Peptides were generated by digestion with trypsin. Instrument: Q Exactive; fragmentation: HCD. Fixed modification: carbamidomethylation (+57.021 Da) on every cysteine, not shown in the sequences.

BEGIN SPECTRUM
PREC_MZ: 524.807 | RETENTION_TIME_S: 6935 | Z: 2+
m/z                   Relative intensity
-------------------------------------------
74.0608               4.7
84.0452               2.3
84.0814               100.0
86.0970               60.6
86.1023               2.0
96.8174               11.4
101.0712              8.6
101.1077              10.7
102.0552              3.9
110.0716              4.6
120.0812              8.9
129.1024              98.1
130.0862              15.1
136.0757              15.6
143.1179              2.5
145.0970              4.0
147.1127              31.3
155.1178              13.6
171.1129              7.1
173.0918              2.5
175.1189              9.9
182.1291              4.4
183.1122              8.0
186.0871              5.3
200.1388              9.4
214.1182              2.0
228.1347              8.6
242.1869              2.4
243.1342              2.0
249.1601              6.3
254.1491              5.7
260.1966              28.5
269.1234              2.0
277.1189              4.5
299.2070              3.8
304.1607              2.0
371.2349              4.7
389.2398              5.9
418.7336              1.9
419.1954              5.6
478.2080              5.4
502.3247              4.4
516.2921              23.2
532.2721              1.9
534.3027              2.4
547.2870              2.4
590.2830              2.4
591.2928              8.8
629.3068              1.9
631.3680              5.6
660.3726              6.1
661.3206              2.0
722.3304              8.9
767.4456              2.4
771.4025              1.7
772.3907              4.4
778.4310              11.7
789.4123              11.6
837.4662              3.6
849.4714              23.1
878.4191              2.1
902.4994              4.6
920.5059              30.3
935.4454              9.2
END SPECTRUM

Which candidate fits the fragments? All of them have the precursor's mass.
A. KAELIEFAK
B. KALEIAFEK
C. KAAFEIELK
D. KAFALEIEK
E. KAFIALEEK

C; KAAFEIELK.

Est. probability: 0.99
Peak labels: 147.1127 -> y1 +K, 260.1966 -> y2 +L, 389.2398 -> y3 +E, 502.3247 -> y4 +I, 631.3680 -> y5 +E, 778.4310 -> y6 +F, 849.4714 -> y7 +A, 920.5059 -> y8 +A, 200.1388 -> b2 +KA, 547.2870 -> b5 +AFE, 660.3726 -> b6 +I, 789.4123 -> b7 +E, 902.4994 -> b8 +L, 129.1024 -> y1-H2O, 130.0862 -> y1-NH3, 242.1869 -> y2-H2O, 182.1291 -> b2-H2O, 183.1122 -> b2-NH3, 254.1491 -> b3-NH3, 771.4025 -> b7-H2O, 772.3907 -> b7-NH3, 101.1077 -> a1, 516.2921 -> p-NH3 2+, 243.1342 -> internal EI, 277.1189 -> internal FE, 419.1954 -> internal AAFE, 84.0452 -> imm(E-H2O), 84.0814 -> imm(K-NH3), 86.0970 -> imm(L/I), 102.0552 -> imm(E), 120.0812 -> imm(F)
Further peaks fit a co-eluting peptide: IGGVMIMGDR/2 at m/z 524.77, with 171.1129 -> b2, 175.1189 -> y1, 228.1347 -> b3, 478.2080 -> y4, 591.2928 -> y5, 722.3304 -> y6, 878.4191 -> y8, 935.4454 -> y9